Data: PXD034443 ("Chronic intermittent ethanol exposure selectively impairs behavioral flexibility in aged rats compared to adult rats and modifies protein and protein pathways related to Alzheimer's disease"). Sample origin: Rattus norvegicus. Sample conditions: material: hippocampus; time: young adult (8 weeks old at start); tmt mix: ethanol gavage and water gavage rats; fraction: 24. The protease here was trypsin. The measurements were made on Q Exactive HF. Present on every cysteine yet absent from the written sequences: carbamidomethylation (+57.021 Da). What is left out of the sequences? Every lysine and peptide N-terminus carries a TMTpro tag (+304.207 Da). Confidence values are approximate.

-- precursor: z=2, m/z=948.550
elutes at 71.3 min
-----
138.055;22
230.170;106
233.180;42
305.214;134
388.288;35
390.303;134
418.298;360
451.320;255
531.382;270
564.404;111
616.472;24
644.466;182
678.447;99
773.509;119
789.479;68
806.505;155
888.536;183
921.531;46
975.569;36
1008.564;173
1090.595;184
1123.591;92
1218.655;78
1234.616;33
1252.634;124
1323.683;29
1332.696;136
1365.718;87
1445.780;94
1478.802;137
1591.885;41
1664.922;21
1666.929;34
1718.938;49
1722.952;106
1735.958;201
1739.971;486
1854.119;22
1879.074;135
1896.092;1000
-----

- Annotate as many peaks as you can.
  305.214 [cleaved tag]; 390.303 [a_1]; 418.298 [b_1]; 451.320 [y_1]; 531.382 [b_2]; 564.404 [y_2]; 616.472 [a_3]; 644.466 [b_3]; 678.447 [y_3]; 773.509 [b_4]; 789.479 [y_4-NH3]; 806.505 [y_4]; 888.536 [b_5]; 921.531 [y_5]; 975.569 [b_6]; 1008.564 [y_6]; 1090.595 [b_7]; 1123.591 [y_7]; 1218.655 [b_8]; 1234.616 [y_8-H2O]; 1252.634 [y_8]; 1332.696 [b_9]; 1365.718 [y_9]; 1445.780 [b_10]; 1478.802 [y_10]; 1896.092 [parent]

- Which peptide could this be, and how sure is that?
  1. ILIEDSDQNLK	high